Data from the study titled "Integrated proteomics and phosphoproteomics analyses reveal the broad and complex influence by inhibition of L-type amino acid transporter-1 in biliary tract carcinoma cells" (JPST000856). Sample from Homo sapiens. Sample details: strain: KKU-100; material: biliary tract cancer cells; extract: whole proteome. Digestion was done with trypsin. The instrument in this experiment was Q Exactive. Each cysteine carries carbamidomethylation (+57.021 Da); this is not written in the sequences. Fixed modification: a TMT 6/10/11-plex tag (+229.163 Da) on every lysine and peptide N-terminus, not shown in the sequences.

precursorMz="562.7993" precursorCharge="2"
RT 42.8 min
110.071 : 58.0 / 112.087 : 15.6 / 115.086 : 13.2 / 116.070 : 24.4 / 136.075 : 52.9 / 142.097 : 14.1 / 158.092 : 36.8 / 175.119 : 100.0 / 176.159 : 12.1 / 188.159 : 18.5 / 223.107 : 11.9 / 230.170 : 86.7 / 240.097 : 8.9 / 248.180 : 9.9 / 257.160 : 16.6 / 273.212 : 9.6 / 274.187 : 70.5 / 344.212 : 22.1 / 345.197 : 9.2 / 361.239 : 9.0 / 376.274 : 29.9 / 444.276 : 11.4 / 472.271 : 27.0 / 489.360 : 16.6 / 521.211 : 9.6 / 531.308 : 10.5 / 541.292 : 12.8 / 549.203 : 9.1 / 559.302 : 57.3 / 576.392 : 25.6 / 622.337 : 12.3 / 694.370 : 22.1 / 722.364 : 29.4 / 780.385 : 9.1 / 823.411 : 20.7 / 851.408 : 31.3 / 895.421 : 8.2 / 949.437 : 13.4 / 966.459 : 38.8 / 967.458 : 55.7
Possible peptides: {"NQSYEVR": "99%"}
Mods: only the fixed ones; Chemical formula: C45[13C]4H78N13[15N]O16; Monoisotopic mass: 1123.5825 Da; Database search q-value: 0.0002; Source protein: Probable ATP-dependent RNA helicase DDX60-like (DDX60L, Q5H9U9); Residues: 949-955; Organism: Homo sapiens; Measured neutral mass: 1123.584 Da; Order taken from the database: none
Ion assignments:
110.071 : 58.0 (n/a) / 112.087 : 15.6 (imm. R-NH3) / 115.086 : 13.2 (n/a) / 116.070 : 24.4 (n/a) / 136.075 : 52.9 (imm. Y) / 142.097 : 14.1 (n/a) / 158.092 : 36.8 (y1-NH3) / 175.119 : 100.0 (y1) / 176.159 : 12.1 (n/a) / 188.159 : 18.5 (n/a) / 223.107 : 11.9 (n/a) / 230.170 : 86.7 (tag ion) / 240.097 : 8.9 (n/a) / 248.180 : 9.9 (n/a) / 257.160 : 16.6 (y2-NH3) / 273.212 : 9.6 (n/a) / 274.187 : 70.5 (y2) / 344.212 : 22.1 (b1) / 345.197 : 9.2 (n/a) / 361.239 : 9.0 (n/a) / 376.274 : 29.9 (n/a) / 444.276 : 11.4 (a2) / 472.271 : 27.0 (b2) / 489.360 : 16.6 (n/a) / 521.211 : 9.6 (n/a) / 531.308 : 10.5 (a3) / 541.292 : 12.8 (b3-H2O) / 549.203 : 9.1 (n/a) / 559.302 : 57.3 (b3) / 576.392 : 25.6 (n/a) / 622.337 : 12.3 (n/a) / 694.370 : 22.1 (a4) / 722.364 : 29.4 (b4) / 780.385 : 9.1 (n/a) / 823.411 : 20.7 (a5) / 851.408 : 31.3 (b5) / 895.421 : 8.2 (n/a) / 949.437 : 13.4 (n/a) / 966.459 : 38.8 (n/a) / 967.458 : 55.7 (n/a)